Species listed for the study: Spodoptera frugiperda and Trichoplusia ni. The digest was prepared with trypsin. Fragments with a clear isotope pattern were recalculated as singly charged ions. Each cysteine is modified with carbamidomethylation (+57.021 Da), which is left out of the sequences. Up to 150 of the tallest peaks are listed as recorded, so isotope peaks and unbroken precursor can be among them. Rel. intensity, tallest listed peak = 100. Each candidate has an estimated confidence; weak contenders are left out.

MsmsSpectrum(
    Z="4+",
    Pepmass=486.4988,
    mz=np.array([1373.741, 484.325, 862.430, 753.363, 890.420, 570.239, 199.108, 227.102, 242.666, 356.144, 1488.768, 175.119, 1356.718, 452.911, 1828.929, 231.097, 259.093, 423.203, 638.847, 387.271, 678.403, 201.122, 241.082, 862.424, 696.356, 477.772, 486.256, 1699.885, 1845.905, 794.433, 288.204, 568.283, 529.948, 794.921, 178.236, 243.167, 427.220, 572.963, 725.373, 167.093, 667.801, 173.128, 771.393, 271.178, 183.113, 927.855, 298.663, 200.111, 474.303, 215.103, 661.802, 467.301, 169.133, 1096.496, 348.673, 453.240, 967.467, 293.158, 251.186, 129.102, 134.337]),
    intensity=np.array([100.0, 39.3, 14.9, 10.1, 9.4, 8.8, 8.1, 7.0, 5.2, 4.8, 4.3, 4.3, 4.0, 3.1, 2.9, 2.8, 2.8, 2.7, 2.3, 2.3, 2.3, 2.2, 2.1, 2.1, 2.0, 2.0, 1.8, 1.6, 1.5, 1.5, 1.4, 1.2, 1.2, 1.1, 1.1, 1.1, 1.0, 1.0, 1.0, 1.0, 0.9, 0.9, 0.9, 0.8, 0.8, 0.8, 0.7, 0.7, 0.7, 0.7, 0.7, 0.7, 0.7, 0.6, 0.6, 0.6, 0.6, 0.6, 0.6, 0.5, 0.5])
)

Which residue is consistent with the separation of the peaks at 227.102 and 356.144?
The spacing of 129.042 matches glutamate (E), whose residue mass is 129.043.

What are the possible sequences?
PEEVDPGREQQGHPVIR - 99%

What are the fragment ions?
{"1373.741": "y_12", "484.325": "y_4", "570.239": "b_5", "199.108": "a_2", "227.102": "b_2", "242.666": "y_4(2+)", "356.144": "b_3", "1488.768": "y_13", "175.119": "y_1", "1356.718": "y_12-NH3", "231.097": "int. EE-CO", "259.093": "int. EE", "638.847": "y_11(2+)", "387.271": "y_3", "678.403": "y_6", "241.082": "int. EE-H2O", "1845.905": "y_16", "288.204": "y_2", "568.283": "int. PGREQ", "529.948": "y_14(3+)", "243.167": "y_4(2+) isotope", "572.963": "y_15(3+)", "271.178": "y_2-NH3", "200.111": "a_2 isotope", "215.103": "int. VD", "661.802": "b_12(2+)", "467.301": "y_4-NH3"}

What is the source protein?
Cleavage stimulation factor 50 kDa subunit (LOC118278537, A0A9R0E576, Spodoptera frugiperda), residues 154 to 170 (shared; other genes: 1).

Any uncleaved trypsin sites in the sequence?
After R8; 1 in total.

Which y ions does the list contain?
y1, y2, y3, y4, y6, y11, y12, y13, y14, y15 and y16.

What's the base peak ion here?
The ion at m/z 1373.741 is y_12, corresponding to the last 12 residues (PGREQQGHPVIR), charge 1+.